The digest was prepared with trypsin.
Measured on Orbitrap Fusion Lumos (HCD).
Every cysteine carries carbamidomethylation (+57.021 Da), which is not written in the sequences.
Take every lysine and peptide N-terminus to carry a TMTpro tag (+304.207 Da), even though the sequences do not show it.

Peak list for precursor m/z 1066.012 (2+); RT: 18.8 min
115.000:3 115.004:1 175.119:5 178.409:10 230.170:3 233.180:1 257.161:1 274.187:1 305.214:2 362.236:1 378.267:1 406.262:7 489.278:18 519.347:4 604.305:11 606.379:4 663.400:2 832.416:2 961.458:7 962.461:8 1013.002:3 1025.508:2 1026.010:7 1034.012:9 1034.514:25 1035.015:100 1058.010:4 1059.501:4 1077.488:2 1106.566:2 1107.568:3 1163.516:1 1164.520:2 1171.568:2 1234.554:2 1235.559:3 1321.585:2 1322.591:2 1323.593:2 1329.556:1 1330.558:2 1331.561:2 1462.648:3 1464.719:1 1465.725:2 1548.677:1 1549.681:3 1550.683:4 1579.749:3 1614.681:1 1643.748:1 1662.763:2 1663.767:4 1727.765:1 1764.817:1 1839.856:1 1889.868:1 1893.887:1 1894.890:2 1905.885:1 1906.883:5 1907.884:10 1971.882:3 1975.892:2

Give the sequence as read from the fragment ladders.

Precursor at m/z 1066.012 and 2+, hence neutral mass 2130.009 Da.

y series, read from the C-terminus, starting from water plus a proton (19.018):
y1 175.119: +156.101 = R
y2 274.187: +99.068 = V
y4 489.278: +215.091 = a gap that could be N + T, or Q + S
y5 604.305: +115.027 = D
y7 832.416: +228.111 = a gap that could be D + L/I, or E + V, or M + P
y8 961.458: +129.042 = E
y10 1163.516: +202.058 = a gap that could be A + M, or D + S
y11 1234.554: +71.038 = A
y12 1321.585: +87.031 = S
What is left from the last y ion to MH+: 809.43 = residues not identified by this step

The b ions, taken from the N-terminus, build up from a proton (1.007):
b1 406.262: +405.255 = T with the terminal +304.21
b2 519.347: +113.085 = L/I
b3 606.379: +87.032 = S
b4 663.400: +57.021 = G

b 663.400 plus y 1321.585 differs from the neutral mass plus two protons by 147.04 = M(+15.99)

Sequence with mass gaps: TLSGM(ox)SA[gap 202.058]E[gap 228.111]D[gap 215.091]VR. Leu and Ile weigh the same, so both are written L.

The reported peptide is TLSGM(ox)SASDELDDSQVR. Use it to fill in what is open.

202.058 Da is SD, whose residues add up to 202.059.
228.111 Da is LD, whose residues add up to 228.111.
215.091 Da is SQ, whose residues add up to 215.091.
Peptide mass: 2130.007 Da (calculated).

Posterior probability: 99%
Interpreted peaks: 175.119 -> y1; 257.161 -> y2-NH3; 274.187 -> y2; 305.214 -> whole tag; 378.267 -> a1; 406.262 -> b1; 489.278 -> y4; 519.347 -> b2; 604.305 -> y5; 606.379 -> b3; 663.400 -> b4; 832.416 -> y7; 961.458 -> y8; 962.461 -> y8 isotope; 1034.012 -> precursor-CH4SO(2+); 1106.566 -> b9-CH4SO; 1163.516 -> y10; 1164.520 -> y10 isotope; 1234.554 -> y11; 1235.559 -> y11 isotope; 1321.585 -> y12; 1322.591 -> y12 isotope; 1323.593 -> y12 2nd isotope; 1548.677 -> y15-CH4SO